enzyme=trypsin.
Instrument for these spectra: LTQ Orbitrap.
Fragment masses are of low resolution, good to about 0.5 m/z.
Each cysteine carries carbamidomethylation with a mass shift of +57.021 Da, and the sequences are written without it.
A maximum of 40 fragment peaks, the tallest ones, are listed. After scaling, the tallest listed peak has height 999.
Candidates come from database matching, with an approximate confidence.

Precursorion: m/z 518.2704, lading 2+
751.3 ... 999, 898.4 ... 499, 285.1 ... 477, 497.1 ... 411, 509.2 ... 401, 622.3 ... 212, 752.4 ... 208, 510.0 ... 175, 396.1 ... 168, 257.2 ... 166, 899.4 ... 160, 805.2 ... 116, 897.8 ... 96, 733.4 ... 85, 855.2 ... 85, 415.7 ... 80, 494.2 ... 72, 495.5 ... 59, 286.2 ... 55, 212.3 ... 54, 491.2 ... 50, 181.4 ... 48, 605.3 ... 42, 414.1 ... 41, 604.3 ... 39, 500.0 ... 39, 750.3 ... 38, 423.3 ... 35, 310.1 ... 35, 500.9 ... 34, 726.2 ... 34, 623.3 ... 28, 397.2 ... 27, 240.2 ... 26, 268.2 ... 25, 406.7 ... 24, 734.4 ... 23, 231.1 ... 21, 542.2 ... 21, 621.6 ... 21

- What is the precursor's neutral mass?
  1034.526 Da [(m/z − 1.00728) × 2].

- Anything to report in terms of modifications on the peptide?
  Yes. Modification entry: a heavy SILAC label on R8.

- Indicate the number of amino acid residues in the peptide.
  It has 8 residues.

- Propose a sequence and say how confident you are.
  1. HFEQAIER[+6.0201]	99%

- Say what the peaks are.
  285.1 b2; 310.1 y2; 396.1 b3-H2O; 397.2 b3-H2O isotope; 414.1 b3; 423.3 y3; 494.2 y4; 509.2 p-H2O++; 542.2 b4; 604.3 y5-H2O; 605.3 y5-NH3; 622.3 y5; 623.3 y5 isotope; 726.2 b6; 733.4 y6-H2O; 751.3 y6; 752.4 y6 isotope; 898.4 y7; 899.4 y7 isotope

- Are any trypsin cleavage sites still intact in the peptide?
  No missed sites.